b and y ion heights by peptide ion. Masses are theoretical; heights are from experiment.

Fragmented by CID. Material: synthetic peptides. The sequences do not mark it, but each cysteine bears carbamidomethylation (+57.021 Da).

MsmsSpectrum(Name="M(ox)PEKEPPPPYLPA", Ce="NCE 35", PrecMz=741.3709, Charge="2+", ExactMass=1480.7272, msms={245.095: (8, "b2+"), 300.192: (26, "y3+"), 374.138: (15, "b3+"), 413.194: (2, "b7++"), 461.721: (5, "b8++"), 463.255: (1, "y4+"), 502.233: (16, "b4+"), 510.247: (14, "b9++"), 554.805: (1, "y10++"), 560.308: (15, "y5+"), 591.779: (106, "b10++"), 619.327: (15, "y11++"), 631.276: (59, "b5+"), 648.321: (999, "b11++"), 657.361: (29, "y6+"), 667.853: (9, "y12++"), 696.847: (66, "b12++"), 728.328: (18, "b6+"), 754.413: (22, "y7+"), 825.381: (19, "b7+"), 851.466: (75, "y8+"), 922.434: (21, "b8+"), 980.509: (16, "y9+"), 1019.487: (4, "b9+"), 1108.604: (17, "y10+"), 1182.550: (51, "b10+"), 1237.646: (13, "y11+"), 1295.634: (369, "b11+"), 1334.699: (3, "y12+")})

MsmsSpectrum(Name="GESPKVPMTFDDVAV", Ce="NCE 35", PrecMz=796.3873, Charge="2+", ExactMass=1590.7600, msms={274.103: (5, "b3+"), 288.192: (4, "y3+"), 348.190: (2, "b7++"), 371.156: (2, "b4+"), 403.219: (5, "y4+"), 464.234: (2, "b9++"), 499.251: (25, "b5+"), 518.246: (9, "y5+"), 537.768: (8, "b10++"), 595.282: (9, "b11++"), 598.320: (241, "b6+"), 611.313: (2, "y11++"), 652.795: (153, "b12++"), 659.839: (129, "y12++"), 665.314: (29, "y6+"), 695.372: (6, "b7+"), 702.329: (738, "b13++"), 703.355: (124, "y13++"), 737.848: (999, "b14++"), 766.362: (31, "y7+"), 826.413: (36, "b8+"), 897.402: (9, "y8+"), 927.460: (38, "b9+"), 994.455: (192, "y9+"), 1074.529: (50, "b10+"), 1093.523: (18, "y10+"), 1189.556: (21, "b11+"), 1221.618: (2, "y11+"), 1304.583: (45, "b12+"), 1318.671: (9, "y12+"), 1403.651: (40, "b13+"), 1405.703: (4, "y13+"), 1474.688: (1, "b14+")})

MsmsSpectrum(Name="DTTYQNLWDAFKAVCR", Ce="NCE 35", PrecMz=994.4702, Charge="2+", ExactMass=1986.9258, msms={318.130: (19, "b3+"), 335.150: (86, "y2+"), 434.218: (125, "y3+"), 481.193: (22, "b4+"), 483.745: (24, "y8++"), 505.255: (398, "y4+"), 576.785: (33, "y9++"), 609.251: (52, "b5+"), 633.327: (262, "y10++"), 633.350: (262, "y5+"), 690.348: (150, "y11++"), 723.294: (77, "b6+"), 754.377: (102, "y12++"), 777.865: (23, "b13++"), 780.419: (295, "y6+"), 827.399: (80, "b14++"), 835.909: (434, "y13++"), 836.378: (434, "b7+"), 851.456: (963, "y7+"), 886.433: (240, "y14++"), 936.957: (807, "y15++"), 966.483: (999, "y8+"), 1022.458: (90, "b8+"), 1137.485: (82, "b9+"), 1152.562: (974, "y9+"), 1208.522: (56, "b10+"), 1265.646: (287, "y10+"), 1355.590: (62, "b11+"), 1379.689: (378, "y11+"), 1483.685: (8, "b12+"), 1507.747: (148, "y12+"), 1554.722: (109, "b13+"), 1653.791: (136, "b14+"), 1670.811: (14, "y13+"), 1771.858: (9, "y14+"), 1813.821: (47, "b15+")})

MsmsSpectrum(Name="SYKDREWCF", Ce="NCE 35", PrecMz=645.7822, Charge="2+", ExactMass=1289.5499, msms={251.103: (78, "b2+"), 326.117: (276, "y2+"), 379.198: (26, "b3+"), 390.188: (5, "b6++"), 399.174: (6, "y5++"), 483.227: (76, "b7++"), 494.225: (212, "b4+"), 512.196: (208, "y3+"), 520.735: (878, "y7++"), 563.243: (999, "b8++"), 602.266: (197, "y8++"), 650.326: (12, "b5+"), 779.368: (250, "b6+"), 797.340: (345, "y5+"), 912.367: (466, "y6+"), 965.448: (500, "b7+"), 1040.462: (226, "y7+"), 1125.478: (13, "b8+")})

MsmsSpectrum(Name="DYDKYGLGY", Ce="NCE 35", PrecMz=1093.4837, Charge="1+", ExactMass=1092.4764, msms={352.187: (5, "y3+"), 394.124: (19, "b3+"), 409.208: (3, "y4+"), 522.219: (76, "b4+"), 572.271: (45, "y5+"), 685.283: (305, "b5+"), 700.366: (146, "y6+"), 742.304: (113, "b6+"), 815.393: (85, "y7+"), 855.388: (565, "b7+"), 912.410: (999, "b8+"), 978.457: (204, "y8+")})

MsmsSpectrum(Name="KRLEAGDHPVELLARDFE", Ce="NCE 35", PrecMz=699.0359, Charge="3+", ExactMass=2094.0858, msms={264.169: (2, "b4++"), 285.203: (25, "b2+"), 295.129: (29, "y2+"), 299.687: (3, "b5++"), 328.198: (7, "b6++"), 385.711: (25, "b7++"), 398.287: (17, "b3+"), 410.156: (18, "y3+"), 432.235: (36, "y7++"), 454.241: (596, "b8++"), 496.756: (1, "y8++"), 502.767: (206, "b9++"), 527.330: (84, "b4+"), 546.290: (2, "y9++"), 552.301: (523, "b10++"), 566.257: (131, "y4+"), 594.817: (630, "y10++"), 598.367: (39, "b5+"), 616.823: (428, "b11++"), 637.294: (426, "y5+"), 655.389: (84, "b6+"), 663.346: (284, "y11++"), 673.365: (409, "b12++"), 720.859: (88, "y12++"), 729.907: (283, "b13++"), 749.370: (8, "y13++"), 750.378: (416, "y6+"), 765.425: (126, "b14++"), 770.416: (449, "b7+"), 784.889: (66, "y14++"), 843.476: (59, "b15++"), 849.410: (25, "y15++"), 863.462: (371, "y7+"), 900.989: (123, "b16++"), 905.952: (80, "y16++"), 907.474: (999, "b8+"), 974.524: (297, "b17++"), 984.003: (24, "y17++"), 992.505: (748, "y8+"), 1091.573: (189, "y9+"), 1103.596: (4, "b10+"), 1188.626: (395, "y10+"), 1232.638: (4, "b11+"), 1325.685: (10, "y11+"), 1345.722: (1, "b12+"), 1568.770: (1, "y14+"), 1697.813: (1, "y15+")})

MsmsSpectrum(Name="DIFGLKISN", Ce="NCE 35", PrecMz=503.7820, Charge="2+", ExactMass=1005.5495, msms={220.093: (73, "y2+"), 229.118: (390, "b2+"), 231.140: (2, "y4++"), 316.192: (9, "y6++"), 333.177: (51, "y3+"), 376.187: (194, "b3+"), 389.727: (409, "y7++"), 394.239: (1, "b7++"), 433.208: (116, "b4+"), 437.755: (53, "b8++"), 446.269: (70, "y8++"), 461.272: (426, "y4+"), 546.292: (290, "b5+"), 574.356: (110, "y5+"), 631.377: (460, "y6+"), 674.387: (30, "b6+"), 778.446: (999, "y7+"), 787.471: (142, "b7+"), 874.503: (209, "b8+")})

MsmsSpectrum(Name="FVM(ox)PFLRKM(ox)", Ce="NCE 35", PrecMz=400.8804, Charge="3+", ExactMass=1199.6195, msms={166.053: (23, "y1+"), 247.144: (95, "b2+"), 282.170: (3, "y4++"), 294.148: (2, "y2+"), 355.705: (14, "y5++"), 394.180: (19, "b3+"), 404.231: (7, "y6++"), 450.249: (5, "y3+"), 454.247: (2, "b7++"), 477.749: (999, "y7++"), 491.232: (1, "b4+"), 527.283: (241, "y8++"), 563.333: (16, "y4+"), 638.301: (2, "b5+"), 710.402: (9, "y5+"), 751.385: (1, "b6+"), 807.455: (13, "y6+")})

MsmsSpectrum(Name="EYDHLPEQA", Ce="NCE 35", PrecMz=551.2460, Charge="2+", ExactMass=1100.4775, msms={218.114: (96, "y2+"), 273.103: (1, "b4++"), 293.113: (12, "b2+"), 347.156: (15, "y3+"), 378.172: (5, "b6++"), 405.193: (2, "y7++"), 408.140: (5, "b3+"), 442.693: (205, "b7++"), 444.209: (164, "y4+"), 486.725: (18, "y8++"), 506.722: (999, "b8++"), 545.199: (3, "b4+"), 557.293: (9, "y5+"), 658.283: (157, "b5+"), 694.352: (14, "y6+"), 755.336: (29, "b6+"), 809.379: (40, "y7+"), 884.378: (170, "b7+"), 972.442: (1, "y8+"), 1012.437: (9, "b8+")})

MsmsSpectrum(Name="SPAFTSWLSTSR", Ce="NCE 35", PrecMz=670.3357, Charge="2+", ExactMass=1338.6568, msms={256.129: (191, "b3+"), 262.151: (52, "y2+"), 363.199: (152, "y3+"), 375.201: (164, "y6++"), 403.198: (227, "b4+"), 450.231: (634, "y4+"), 469.241: (30, "y8++"), 504.245: (169, "b5+"), 563.315: (425, "y5+"), 578.293: (34, "y10++"), 591.277: (76, "b6+"), 626.820: (239, "y11++"), 749.394: (435, "y6+"), 777.357: (103, "b7+"), 836.426: (698, "y7+"), 890.441: (262, "b8+"), 937.474: (999, "y8+"), 977.473: (70, "b9+"), 1078.520: (19, "b10+"), 1084.542: (399, "y9+"), 1155.579: (185, "y10+"), 1165.552: (12, "b11+"), 1252.632: (3, "y11+")})

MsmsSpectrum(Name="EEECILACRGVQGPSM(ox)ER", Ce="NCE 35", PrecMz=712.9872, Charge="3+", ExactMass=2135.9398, msms={226.102: (5, "y3++"), 259.092: (22, "b2+"), 304.162: (19, "y2+"), 318.145: (60, "y5++"), 346.655: (42, "y6++"), 388.135: (25, "b3+"), 410.685: (114, "y7++"), 451.197: (12, "y3+"), 460.219: (10, "y8++"), 488.729: (8, "y9++"), 538.229: (22, "y4+"), 548.166: (14, "b4+"), 566.780: (120, "y10++"), 581.255: (18, "b9++"), 609.766: (24, "b10++"), 635.282: (266, "y5+"), 646.795: (559, "y11++"), 659.300: (133, "b11++"), 661.250: (60, "b5+"), 682.314: (918, "y12++"), 692.303: (500, "y6+"), 723.329: (30, "b12++"), 738.856: (999, "y13++"), 751.840: (87, "b13++"), 774.334: (45, "b6+"), 795.398: (226, "y14++"), 800.366: (1, "b14++"), 820.362: (440, "y7+"), 843.882: (5, "b15++"), 845.371: (34, "b7+"), 875.413: (144, "y15++"), 919.430: (16, "y8+"), 939.935: (165, "y16++"), 976.452: (46, "y9+"), 981.921: (4, "b17++"), 1004.456: (3, "y17++"), 1005.402: (16, "b8+"), 1132.553: (2, "y10+"), 1218.524: (2, "b10+"), 1317.593: (23, "b11+")})

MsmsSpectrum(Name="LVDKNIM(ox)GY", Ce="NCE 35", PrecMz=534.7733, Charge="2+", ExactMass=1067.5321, msms={182.081: (51, "y1+"), 213.160: (206, "b2+"), 239.103: (224, "y2+"), 328.187: (35, "b3+"), 342.208: (2, "b6++"), 371.184: (1, "y6++"), 386.138: (143, "y3+"), 415.726: (61, "b7++"), 428.697: (5, "y7++"), 444.236: (72, "b8++"), 456.282: (26, "b4+"), 478.231: (28, "y8++"), 499.222: (20, "y4+"), 570.325: (23, "b5+"), 613.265: (41, "y5+"), 683.409: (138, "b6+"), 741.360: (67, "y6+"), 830.444: (428, "b7+"), 856.387: (999, "y7+"), 887.466: (67, "b8+"), 955.455: (41, "y8+")})

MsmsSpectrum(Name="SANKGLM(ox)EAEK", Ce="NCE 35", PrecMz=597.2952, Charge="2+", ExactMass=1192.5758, msms={273.119: (46, "b3+"), 276.155: (72, "y2+"), 286.164: (7, "b6++"), 312.139: (17, "y5++"), 347.193: (133, "y3+"), 397.192: (18, "y7++"), 401.214: (80, "b4+"), 424.203: (45, "b8++"), 458.236: (167, "b5+"), 461.239: (137, "y8++"), 476.235: (139, "y4+"), 518.261: (521, "y9++"), 524.242: (147, "b10++"), 571.320: (270, "b6+"), 623.271: (159, "y5+"), 718.355: (68, "b7+"), 736.355: (127, "y6+"), 793.376: (999, "y7+"), 847.398: (103, "b8+"), 918.435: (129, "b9+"), 921.471: (135, "y8+"), 1035.514: (43, "y9+"), 1047.478: (302, "b10+"), 1106.551: (1, "y10+")})